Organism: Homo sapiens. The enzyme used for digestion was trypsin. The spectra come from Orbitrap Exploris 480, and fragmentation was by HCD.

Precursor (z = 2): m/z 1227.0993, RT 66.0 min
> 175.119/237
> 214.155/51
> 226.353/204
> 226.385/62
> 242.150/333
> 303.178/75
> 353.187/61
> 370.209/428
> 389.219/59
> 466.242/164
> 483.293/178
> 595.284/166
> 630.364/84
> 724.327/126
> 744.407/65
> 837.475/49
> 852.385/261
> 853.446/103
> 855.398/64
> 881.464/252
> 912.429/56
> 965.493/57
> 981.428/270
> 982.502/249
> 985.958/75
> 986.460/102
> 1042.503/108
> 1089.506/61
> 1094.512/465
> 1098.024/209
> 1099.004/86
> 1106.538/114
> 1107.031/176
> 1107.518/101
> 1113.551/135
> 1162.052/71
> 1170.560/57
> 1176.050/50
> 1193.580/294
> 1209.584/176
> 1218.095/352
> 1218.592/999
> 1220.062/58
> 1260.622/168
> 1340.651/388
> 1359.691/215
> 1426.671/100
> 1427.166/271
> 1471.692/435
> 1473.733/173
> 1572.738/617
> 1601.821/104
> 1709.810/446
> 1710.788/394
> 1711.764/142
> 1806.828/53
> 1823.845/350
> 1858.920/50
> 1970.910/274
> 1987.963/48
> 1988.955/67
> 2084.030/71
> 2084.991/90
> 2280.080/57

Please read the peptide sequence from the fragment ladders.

For precursor m/z 1227.0993 and charge 2+: neutral mass 2452.184 Da.

Here is the y series, read from the C-terminus and starting from water plus a proton (19.018):
y1 175.119: +156.101 = R
y2 303.178: +128.059 = Q
y3 466.242: +163.064 = Y
y4 595.284: +129.042 = E
y5 724.327: +129.043 = E
y6 852.385: +128.058 = Q
y7 981.428: +129.043 = E
y8 1094.512: +113.084 = L/I
y9 1193.580: +99.068 = V
y10 1340.651: +147.071 = F
y11 1471.692: +131.041 = M
y12 1572.738: +101.046 = T
y13 1709.810: +137.072 = H
y14 1823.845: +114.035 = N
y15 1970.910: +147.065 = F
Spacing between the final y ion and MH+: 482.28 = a gap (residues unknown)

Reading from the N-terminal end, the b series starts at a proton (1.007):
b2 242.150: +241.143 = a gap that may be L/I + Q (this step gives no order)
b3 370.209: +128.059 = Q
b4 483.293: +113.084 = L/I
b5 630.364: +147.071 = F
b6 744.407: +114.043 = N
b7 881.464: +137.057 = H
b9 1113.551: +232.087 = a gap that may be M + T (this step gives no order)
b10 1260.622: +147.071 = F
b11 1359.691: +99.069 = V
b13 1601.821: +242.130 = a gap that may be E + L/I, or K + N (this step gives no order)
b15 1858.920: +257.099 = a gap that may be A + W, or C(+57.02) + P, or E + Q (this step gives no order)
b16 1987.963: +129.043 = E
MH+ minus water minus the last b ion: 447.22 = a gap (residues unknown)

The steps fix <gap 241.143>QLFNHTMFVLEQEEYQR, where a mass stands for residues that they leave open. Leu and Ile weigh the same, so both are written L.

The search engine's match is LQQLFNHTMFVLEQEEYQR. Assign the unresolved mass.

- LQ: calculated 241.143, observed 241.143
Total: 2452.185 Da calculated, 2452.184 Da from the precursor.

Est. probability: 0.99
Interpreted peaks: 1218.592 parent-NH3++; 1572.738 y12; 1094.512 y8; 1709.810 y13; 1471.692 y11; 370.209 b3; 1340.651 y10; 1218.095 parent-H2O++; 1823.845 y14; 242.150 b2; 1193.580 y9; 1970.910 y15; 981.428 y7; 852.385 y6; 881.464 b7; 175.119 y1; 1359.691 b11; 1098.024 y17-NH3++; 483.293 b4; 1107.031 y17++ M+1; 1260.622 b10; 595.284 y4; 466.242 y3; 1113.551 b9; 724.327 y5; 1106.538 y17++; 1042.503 y16++; 1601.821 b13; 986.460 y15++ M+1; 630.364 b5; 303.178 y2; 985.958 y15++; 1162.052 y18-NH3++; 1988.955 b16 M+1; 744.407 b6; 855.398 y13++; 353.187 b3-NH3; 389.219 int(QLF); 1170.560 y18++; 965.493 b8-NH3; 912.429 y14++; 1806.828 y14-NH3; 214.155 a2; 1858.920 b15; 1987.963 b16